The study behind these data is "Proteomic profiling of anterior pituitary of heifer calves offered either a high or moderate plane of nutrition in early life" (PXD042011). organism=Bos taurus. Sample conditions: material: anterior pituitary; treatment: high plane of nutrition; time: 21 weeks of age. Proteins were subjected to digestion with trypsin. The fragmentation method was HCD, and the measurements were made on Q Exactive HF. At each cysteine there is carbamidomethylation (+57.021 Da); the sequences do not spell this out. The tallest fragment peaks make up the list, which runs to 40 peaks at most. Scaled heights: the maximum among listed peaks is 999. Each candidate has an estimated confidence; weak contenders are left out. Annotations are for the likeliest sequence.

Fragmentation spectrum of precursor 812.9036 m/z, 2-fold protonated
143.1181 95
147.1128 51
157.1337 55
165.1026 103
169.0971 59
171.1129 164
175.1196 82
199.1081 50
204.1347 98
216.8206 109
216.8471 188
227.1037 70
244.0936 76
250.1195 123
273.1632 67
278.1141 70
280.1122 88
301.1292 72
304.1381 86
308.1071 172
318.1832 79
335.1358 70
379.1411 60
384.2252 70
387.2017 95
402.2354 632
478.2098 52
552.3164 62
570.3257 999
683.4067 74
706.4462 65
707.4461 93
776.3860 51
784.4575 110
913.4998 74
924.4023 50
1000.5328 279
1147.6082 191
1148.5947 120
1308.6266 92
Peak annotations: 143.1181 is a2, 147.1128 is y1, 169.0971 is internal PA, 171.1129 is b2, 199.1081 is internal PT, 204.1347 is y2, 280.1122 is internal FC-CO, 308.1071 is internal FC, 318.1832 is b3, 379.1411 is internal AFC, 384.2252 is y4-H2O, 402.2354 is y4, 478.2098 is b4, 552.3164 is y6-H2O, 570.3257 is y6, 683.4067 is y7, 784.4575 is y8, 913.4998 is y9, 924.4023 is b8-H2O, 1000.5328 is y10, 1147.6082 is y11
Leading candidate: VAFCFSETIPAPTGK [almost certain]
Elemental formula: C74H113N17O22S
Error: -2.5 ppm
Explained intensity: 68%
Bonds covered: 11 of 14
Measured neutral mass: 1623.793 Da
Cleavage: one end was not made by the enzyme
Order not shown by the fragments: V1-A2, P10-A11, P12-T13